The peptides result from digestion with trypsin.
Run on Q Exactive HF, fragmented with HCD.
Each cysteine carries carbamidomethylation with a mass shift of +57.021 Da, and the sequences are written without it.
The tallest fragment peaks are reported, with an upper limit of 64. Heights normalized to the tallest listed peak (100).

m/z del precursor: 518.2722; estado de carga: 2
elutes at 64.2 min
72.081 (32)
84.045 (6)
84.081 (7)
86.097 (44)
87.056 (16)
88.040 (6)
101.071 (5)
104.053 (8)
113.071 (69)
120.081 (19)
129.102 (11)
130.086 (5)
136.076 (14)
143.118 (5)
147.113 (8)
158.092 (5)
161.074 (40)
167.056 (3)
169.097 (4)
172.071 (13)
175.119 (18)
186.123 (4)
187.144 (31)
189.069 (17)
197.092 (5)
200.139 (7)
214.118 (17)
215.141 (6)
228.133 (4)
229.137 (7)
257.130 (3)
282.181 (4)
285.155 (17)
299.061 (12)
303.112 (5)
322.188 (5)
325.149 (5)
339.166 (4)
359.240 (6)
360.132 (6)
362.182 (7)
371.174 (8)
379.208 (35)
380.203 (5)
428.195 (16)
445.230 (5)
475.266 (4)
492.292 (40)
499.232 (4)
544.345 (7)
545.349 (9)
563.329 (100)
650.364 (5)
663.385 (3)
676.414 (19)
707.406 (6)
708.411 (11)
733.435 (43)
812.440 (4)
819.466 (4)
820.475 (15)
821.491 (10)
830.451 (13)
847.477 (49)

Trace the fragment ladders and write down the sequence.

The neutral mass is 1034.530 Da for the 2+ precursor at m/z 518.2722.

Reading from the C-terminal end, the y series starts at water plus a proton (19.018):
y1 175.119: +156.101 = R
y2 322.188: +147.069 = F
y3 379.208: +57.020 = G
y4 492.292: +113.084 = L/I
y5 563.329: +71.037 = A
y6 676.414: +113.085 = L/I
y7 733.435: +57.021 = G
y8 847.477: +114.042 = N
From the last y ion to the whole peptide (MH+): 188.06 = a gap that could be G + M, or S + T

The b-ion series, read from the N-terminus, with a start of 1.007 (one proton):
b2 189.069: +188.062 = a gap that could be G + M, or S + T
b3 303.112: +114.043 = N
b4 360.132: +57.020 = G

Partial sequence: [188.062 Da]NGLALGFR. Any L could be I.

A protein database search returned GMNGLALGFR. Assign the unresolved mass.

Gap 188.062 -> GM (188.062)
Its calculated mass is 1034.533 Da, and the precursor gives 1034.530.

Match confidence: high, 99%
Fragment annotation: 175.119 is y1, 322.188 is y2, 379.208 is y3, 492.292 is y4, 563.329 is y5, 676.414 is y6, 733.435 is y7, 847.477 is y8, 189.069 is b2, 303.112 is b3, 360.132 is b4, 158.092 is y1-NH3, 362.182 is y3-NH3, 475.266 is y4-NH3, 830.451 is y8-NH3, 161.074 is a2, 172.071 is internal NG, 285.155 is internal NGL, 86.097 is imm(L/I), 87.056 is imm(N), 104.053 is imm(M), 120.081 is imm(F)